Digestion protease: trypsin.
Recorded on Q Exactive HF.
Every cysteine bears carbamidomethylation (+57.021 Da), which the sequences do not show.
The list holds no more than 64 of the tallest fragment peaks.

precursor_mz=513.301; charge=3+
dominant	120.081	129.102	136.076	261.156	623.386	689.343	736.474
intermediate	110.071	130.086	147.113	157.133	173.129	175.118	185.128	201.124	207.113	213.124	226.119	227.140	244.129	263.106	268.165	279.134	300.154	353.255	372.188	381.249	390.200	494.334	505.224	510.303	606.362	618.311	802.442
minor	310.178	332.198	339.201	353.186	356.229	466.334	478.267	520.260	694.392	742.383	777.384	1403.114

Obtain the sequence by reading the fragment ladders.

Precursor m/z = 513.301, charge = 3+, neutral mass = 1536.881 Da.

Series: y; read from: C-terminus; start: water plus a proton (19.018):
y1 147.113: +128.095 = K
y2 261.156: +114.043 = N
y3 390.200: +129.044 = E
y4 505.224: +115.024 = D
y5 618.311: +113.087 = L/I
y6 689.343: +71.032 = A
y7 802.442: +113.099 = L/I
The whole peptide (MH+) lies 735.45 above the last y ion, matching an unresolved gap

b series from the N-terminal end, starting value H+ (1.007):
b? 510.303: +509.296 = an unresolved gap
b? 623.386: +113.083 = L/I
b? 736.474: +113.088 = L/I

From these steps alone: (509.296 Da)LLLALDENK. L = Leu or Ile.

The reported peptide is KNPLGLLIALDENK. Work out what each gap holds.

KNPLG weighs 509.296, for the gap of 509.296.
Peptide mass: 1536.888 Da (calculated).

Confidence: very high
Interpreted peaks: y1-H2O at 129.102; y6 at 689.343; b6 at 623.386; y2 at 261.156; b7 at 736.474; y4 at 505.224; y3-H2O at 372.188; int(IA) at 185.128; int(PLGL) at 381.249; y1 at 147.113; y5 at 618.311; int(IA-CO) at 157.133; b2-NH3 at 226.119; int(PLGLL) at 494.334; y3 at 390.200; int(PLG) at 268.165; y1-NH3 at 130.086; b6-NH3 at 606.362; b5 at 510.303; y7 at 802.442; y2-NH3 at 244.129; int(ALD) at 300.154